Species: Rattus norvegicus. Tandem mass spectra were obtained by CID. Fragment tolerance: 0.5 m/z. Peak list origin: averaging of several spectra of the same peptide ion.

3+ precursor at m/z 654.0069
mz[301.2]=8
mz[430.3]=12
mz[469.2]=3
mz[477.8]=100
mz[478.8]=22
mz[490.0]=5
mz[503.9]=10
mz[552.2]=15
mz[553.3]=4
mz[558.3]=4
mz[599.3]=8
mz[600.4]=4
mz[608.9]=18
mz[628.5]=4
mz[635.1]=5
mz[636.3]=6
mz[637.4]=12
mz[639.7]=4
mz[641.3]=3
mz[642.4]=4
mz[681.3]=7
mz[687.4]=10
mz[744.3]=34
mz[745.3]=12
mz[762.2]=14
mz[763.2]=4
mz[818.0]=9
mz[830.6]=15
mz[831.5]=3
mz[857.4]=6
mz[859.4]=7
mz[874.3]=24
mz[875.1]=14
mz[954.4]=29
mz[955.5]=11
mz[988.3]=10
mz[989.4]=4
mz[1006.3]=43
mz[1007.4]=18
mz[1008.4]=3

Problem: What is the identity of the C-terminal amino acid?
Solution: Lysine, symbol K.

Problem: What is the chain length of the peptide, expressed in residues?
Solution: 18 residues in total.

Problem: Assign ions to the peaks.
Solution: 301.2 -> y3 | 430.3 -> y4 | 477.8 -> y9++ | 503.9 -> b9++ | 552.2 -> b10++ | 558.3 -> y5 | 599.3 -> b6 | 600.4 -> b6 isotope | 608.9 -> b11++ | 628.5 -> b12-H2O++ | 637.4 -> b12++ | 681.3 -> y12++ | 687.4 -> y6 | 744.3 -> y7 | 745.3 -> y7 isotope | 762.2 -> b7 | 763.2 -> b7 isotope | 818.0 -> y15++ | 830.6 -> b15++ | 857.4 -> y8 | 859.4 -> b8 | 874.3 -> y16++ | 954.4 -> y9 | 955.5 -> y9 isotope | 1006.3 -> b9 | 1007.4 -> b9 isotope

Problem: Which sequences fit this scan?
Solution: VILGTDYPFPLGEQEPGK
Certainty: 99%
Next best: nothing close

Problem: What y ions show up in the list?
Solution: y3, y4, y5, y6, y7, y8, y9, y12, y15 and y16.

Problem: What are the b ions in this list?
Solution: b6, b7, b8, b9, b10, b11, b12 and b15.

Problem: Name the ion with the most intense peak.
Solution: m/z 477.8 corresponds to y9++, i.e. the last 9 residues (PLGEQEPGK), charge 2+.

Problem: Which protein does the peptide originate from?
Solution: 2-amino-3-carboxymuconate-6-semialdehyde decarboxylase (Acmsd, Q8R5M5), residues 286 to 303.